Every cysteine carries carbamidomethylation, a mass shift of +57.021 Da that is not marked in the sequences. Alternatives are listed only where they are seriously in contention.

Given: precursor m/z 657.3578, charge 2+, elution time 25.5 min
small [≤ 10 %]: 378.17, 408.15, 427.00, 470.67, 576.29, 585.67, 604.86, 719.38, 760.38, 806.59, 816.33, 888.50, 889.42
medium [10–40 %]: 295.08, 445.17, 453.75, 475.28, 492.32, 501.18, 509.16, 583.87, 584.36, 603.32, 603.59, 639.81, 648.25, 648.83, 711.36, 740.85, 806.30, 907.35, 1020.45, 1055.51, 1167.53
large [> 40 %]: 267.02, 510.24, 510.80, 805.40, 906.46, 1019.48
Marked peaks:
y4: 475.28
y5 +K: 603.32
y7 +SD: 805.40
y8 +T: 906.46
y8^2+: 453.75
y9 +I: 1019.48
y9^2+: 510.24
y10^2+ +F: 583.87
b2 +FF: 295.08
b3 +I: 408.15
b4 +T: 509.16
b6 +SD: 711.36
b8^2+ +KT: 470.67
b10 +NL: 1167.53
y8-H2O: 888.50
a2: 267.02
prec-H2O^2+: 648.25
y7 iso1: 806.30
y8 iso1: 907.35
y9 iso1: 1020.45
Peptide: FFITSDKTNLK, almost certain
Bond coverage: 8 of 10
Protein: PRIT domain-containing protein (A0AAU7BBB6)
Precursor neutral mass: 1312.701 Da

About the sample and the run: Origin (species): Dyscophus guineti. Experimental condition: time: adult. The sample was digested using trypsin. Note that the instrument was Q Exactive. Fragments were measured at unit resolution, so match them within 0.5 m/z.